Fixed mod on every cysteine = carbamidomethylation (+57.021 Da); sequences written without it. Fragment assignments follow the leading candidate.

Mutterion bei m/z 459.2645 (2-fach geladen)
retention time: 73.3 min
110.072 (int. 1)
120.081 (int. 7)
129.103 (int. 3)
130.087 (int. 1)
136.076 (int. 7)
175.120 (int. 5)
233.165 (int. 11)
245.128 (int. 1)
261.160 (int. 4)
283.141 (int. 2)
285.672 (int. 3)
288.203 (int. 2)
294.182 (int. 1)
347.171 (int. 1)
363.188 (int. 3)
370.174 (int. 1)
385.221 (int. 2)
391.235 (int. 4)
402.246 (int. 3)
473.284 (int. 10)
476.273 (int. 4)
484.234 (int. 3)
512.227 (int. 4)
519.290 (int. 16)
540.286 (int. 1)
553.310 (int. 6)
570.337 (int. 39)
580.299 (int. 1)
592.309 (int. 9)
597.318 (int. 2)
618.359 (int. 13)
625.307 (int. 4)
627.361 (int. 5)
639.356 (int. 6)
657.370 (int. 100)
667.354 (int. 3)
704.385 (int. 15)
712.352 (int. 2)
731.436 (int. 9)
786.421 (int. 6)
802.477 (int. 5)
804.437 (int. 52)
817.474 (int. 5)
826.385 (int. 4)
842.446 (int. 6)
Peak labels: y6 = 657.370; y7 = 804.437; y5 = 570.337; a2 = 233.165; y4 = 473.284; imm F = 120.081; y7-H2O = 786.421; y6-H2O = 639.356; y5-NH3 = 553.310; y1 = 175.120; b2 = 261.160; y3 = 402.246; y5^2 = 285.672; y2 = 288.203; y3-NH3 = 385.221; internal PAN = 283.141; internal SPAN = 370.174
Candidate: IFSPANLR
Est. probability: 99%
Modified residues: none
Molecular formula: C42H68N12O11
Monoisotopic mass: 916.5131 Da
Error: +1.5 ppm
Share of listed intensity explained: 66%
Backbone bonds with an ion: 7 of 7
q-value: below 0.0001
Source protein: Sedoheptulose-1,7 bisphosphatase, putative (BN1205_061570, B9PW60)
Taxon: Toxoplasma gondii
Residues whose order the peaks leave open: none

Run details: Species in the dataset: Homo sapiens and Toxoplasma gondii RH. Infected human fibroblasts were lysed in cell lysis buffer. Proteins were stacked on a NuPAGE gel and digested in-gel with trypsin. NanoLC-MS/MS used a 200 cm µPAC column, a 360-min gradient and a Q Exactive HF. Recorded for this sample: strain: RH AP2XII-1 mAID / AP2XI-2 mAID; material: infected human foreskin fibroblast cells; genotype: AP2XII-1 and AP2XI-2 conditional double knockdown (auxin-inducible degron); treatment: indole-3-acetic acid (AP2 depletion); time: 48 h; medium: DMEM with 10% fetal bovine serum. The proteins were cleaved with trypsin. The spectra were recorded on Q Exactive HF.